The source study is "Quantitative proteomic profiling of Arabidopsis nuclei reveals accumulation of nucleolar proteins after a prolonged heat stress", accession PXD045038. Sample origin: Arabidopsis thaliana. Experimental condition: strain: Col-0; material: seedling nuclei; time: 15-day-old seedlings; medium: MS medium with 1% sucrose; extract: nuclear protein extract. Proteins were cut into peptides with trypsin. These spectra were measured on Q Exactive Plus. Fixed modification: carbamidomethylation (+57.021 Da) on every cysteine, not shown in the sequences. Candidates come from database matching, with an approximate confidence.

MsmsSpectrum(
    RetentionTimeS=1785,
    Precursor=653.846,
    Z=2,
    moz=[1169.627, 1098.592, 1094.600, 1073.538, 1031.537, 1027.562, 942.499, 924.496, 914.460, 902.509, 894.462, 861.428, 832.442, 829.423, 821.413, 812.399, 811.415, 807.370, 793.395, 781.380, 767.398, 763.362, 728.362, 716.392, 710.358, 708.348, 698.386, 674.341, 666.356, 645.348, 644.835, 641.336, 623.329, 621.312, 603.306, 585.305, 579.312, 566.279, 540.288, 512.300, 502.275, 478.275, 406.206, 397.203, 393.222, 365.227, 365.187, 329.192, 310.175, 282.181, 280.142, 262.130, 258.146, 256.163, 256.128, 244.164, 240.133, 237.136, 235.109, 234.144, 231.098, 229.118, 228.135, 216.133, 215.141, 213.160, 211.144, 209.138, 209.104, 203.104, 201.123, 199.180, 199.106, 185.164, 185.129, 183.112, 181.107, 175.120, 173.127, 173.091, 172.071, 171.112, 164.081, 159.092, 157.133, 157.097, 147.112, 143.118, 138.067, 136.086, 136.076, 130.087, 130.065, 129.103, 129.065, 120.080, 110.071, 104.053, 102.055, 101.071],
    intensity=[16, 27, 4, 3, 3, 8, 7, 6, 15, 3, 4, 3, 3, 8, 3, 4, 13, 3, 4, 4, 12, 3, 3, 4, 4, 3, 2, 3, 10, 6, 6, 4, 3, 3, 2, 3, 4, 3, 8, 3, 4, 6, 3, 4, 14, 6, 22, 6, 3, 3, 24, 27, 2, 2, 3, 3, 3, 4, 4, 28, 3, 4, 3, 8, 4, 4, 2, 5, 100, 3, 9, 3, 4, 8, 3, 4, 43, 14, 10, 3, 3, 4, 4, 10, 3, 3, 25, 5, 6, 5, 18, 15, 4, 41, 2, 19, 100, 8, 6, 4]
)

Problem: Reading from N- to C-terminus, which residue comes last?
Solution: K (lysine).

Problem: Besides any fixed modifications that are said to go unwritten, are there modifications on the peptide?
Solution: Negative.

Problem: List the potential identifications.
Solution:
1) HAALFTSTIMSK (99%)

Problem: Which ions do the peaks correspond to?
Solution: 104.05 is M immonium, 110.07 is H immonium, 120.08 is F immonium, 129.10 is y1-H2O, 130.09 is y1-NH3, 147.11 is y1, 157.13 is int AL-CO, 181.11 is a2, 185.13 is int AL, 209.10 is b2, 215.14 is int TI, 216.13 is y2-H2O, 234.14 is y2, 256.16 is int AAL, 262.13 is b3-H2O, 280.14 is b3, 365.19 is y3, 365.23 is a4, 393.22 is b4, 406.21 is b8-H2O(2+), 478.28 is y4, 512.30 is a5, 540.29 is b5, 579.31 is y5, 585.31 is y11(2+), 623.33 is b6-H2O, 641.34 is b6, 644.84 is precursor-H2O(2+), 666.36 is y6, 710.36 is b7-H2O, 728.36 is b7, 767.40 is y7, 811.42 is b8-H2O, 829.42 is b8, 914.46 is y8, 924.50 is b9-H2O, 942.50 is b9, 1027.56 is y9, 1073.54 is b10, 1098.59 is y10, 1169.63 is y11

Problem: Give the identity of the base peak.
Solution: The m/z 209.104 peak is b2, meaning the first 2 residues (HA), charge 1+.

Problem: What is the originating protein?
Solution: Thiamine thiazole synthase, chloroplastic (THI1, Q38814), residues 161 to 172.